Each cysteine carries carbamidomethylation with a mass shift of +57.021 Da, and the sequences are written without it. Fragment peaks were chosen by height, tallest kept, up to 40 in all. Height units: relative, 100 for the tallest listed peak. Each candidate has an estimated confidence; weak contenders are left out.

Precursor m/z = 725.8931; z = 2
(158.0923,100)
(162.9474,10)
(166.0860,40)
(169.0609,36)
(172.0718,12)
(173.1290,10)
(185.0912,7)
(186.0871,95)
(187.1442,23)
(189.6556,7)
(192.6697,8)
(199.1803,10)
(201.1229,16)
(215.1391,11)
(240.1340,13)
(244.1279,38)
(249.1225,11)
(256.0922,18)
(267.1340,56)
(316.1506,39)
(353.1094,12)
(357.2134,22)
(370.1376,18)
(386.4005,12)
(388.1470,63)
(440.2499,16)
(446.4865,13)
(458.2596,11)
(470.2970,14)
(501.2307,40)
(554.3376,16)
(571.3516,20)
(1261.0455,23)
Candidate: NASDIIDKLTLTF
Match confidence: fairly high, 90%
Chemical formula: C65H107N15O22
Explained intensity: 76%
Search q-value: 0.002
Observed mass: 1449.772 Da
Peptide ends: one end was not made by the enzyme
Residues the ladder does not order: N1-A2, S3-D4, I6-L11
Matched peaks:
| m/z | ion |
|---|---|
| 158.0923 | a2 |
| 186.0871 | b2 |
| 388.1470 | b4 |
| 267.1340 | y2 |
| 501.2307 | b5 |
| 166.0860 | y1 |
| 316.1506 | int(SDI) |
| 244.1279 | int(DK) |
| 169.0609 | b2-17 |
| 187.1442 | int(LT-28) |
| 357.2134 | int(IDK) |
| 256.0922 | b3-17 |
| 370.1376 | b4-18 |
| 470.2970 | int(IIDK) |
| 215.1391 | int(LT) |
| 249.1225 | y2-18 |
| 458.2596 | int(DKLT) |

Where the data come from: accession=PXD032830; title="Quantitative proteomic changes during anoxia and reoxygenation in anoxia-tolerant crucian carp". Experimental condition: organism: Carassius carassius. Proteins were digested with trypsin. Mass spectrometer used: Q Exactive.